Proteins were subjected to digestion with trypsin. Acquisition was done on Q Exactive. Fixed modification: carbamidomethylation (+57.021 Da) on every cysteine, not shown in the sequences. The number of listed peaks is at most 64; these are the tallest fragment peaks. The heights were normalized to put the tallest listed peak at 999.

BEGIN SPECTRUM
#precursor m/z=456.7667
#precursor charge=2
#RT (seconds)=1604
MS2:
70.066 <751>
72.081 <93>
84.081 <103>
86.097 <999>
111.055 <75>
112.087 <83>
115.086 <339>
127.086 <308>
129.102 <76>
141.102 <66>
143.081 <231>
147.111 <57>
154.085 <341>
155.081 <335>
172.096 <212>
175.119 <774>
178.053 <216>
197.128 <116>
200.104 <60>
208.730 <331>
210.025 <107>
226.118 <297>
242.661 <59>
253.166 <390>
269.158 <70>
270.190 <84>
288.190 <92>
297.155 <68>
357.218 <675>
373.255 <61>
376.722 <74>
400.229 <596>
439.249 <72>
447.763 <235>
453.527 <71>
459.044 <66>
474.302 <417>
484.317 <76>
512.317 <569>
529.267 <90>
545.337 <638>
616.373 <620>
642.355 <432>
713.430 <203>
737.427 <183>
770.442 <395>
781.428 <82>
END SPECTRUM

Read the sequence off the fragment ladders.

The precursor is at m/z 456.7667, its charge is 2+, and its neutral mass is 911.519 Da.

y series | from C-terminus | start H2O + H+ (19.018):
y1 175.119: +156.101 = R
y3 373.255: +198.136 = perhaps V + V
y4 474.302: +101.047 = T
y5 545.337: +71.035 = A
y6 616.373: +71.036 = A
y7 713.430: +97.057 = P
y8 770.442: +57.012 = G
How far from the last y ion to MH+? 142.08 = perhaps A + A

b ladder as read from the N-terminus, with a proton (1.007) as the base:
b2 143.081: +142.074 = perhaps A + A
b3 200.104: +57.023 = G
b4 297.155: +97.051 = P

What the steps support is [gap 142.074]GPAAT[gap 198.136]R; they leave the rest open.

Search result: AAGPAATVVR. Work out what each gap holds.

142.074: AA, 142.074 by calculation
198.136: VV, 198.137 by calculation
Calculated mass 911.519 Da; observed 911.519 Da.

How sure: 0.99
Matched peaks: Imm-P (70.066); Imm-V (72.081); Imm-R-17 (112.087); a2 (115.086); int GP-28 (127.086); b2 (143.081); int GP (155.081); y1 (175.119); b3 (200.104); int AGP (226.118); a4 (269.158); b4 (297.155); y7(2+) (357.218); y3 (373.255); y8-18(2+) (376.722); prec-18(2+) (447.763); y4 (474.302); y5 (545.337); y6 (616.373); y7 (713.430); y8 (770.442)
Apparently also in the isolation window: IRLEPQR, charge 2, m/z 456.27; its peaks: b2 (270.190); y3 (400.229); b4 (512.317); y4 (529.267); y5 (642.355); b6 (737.427)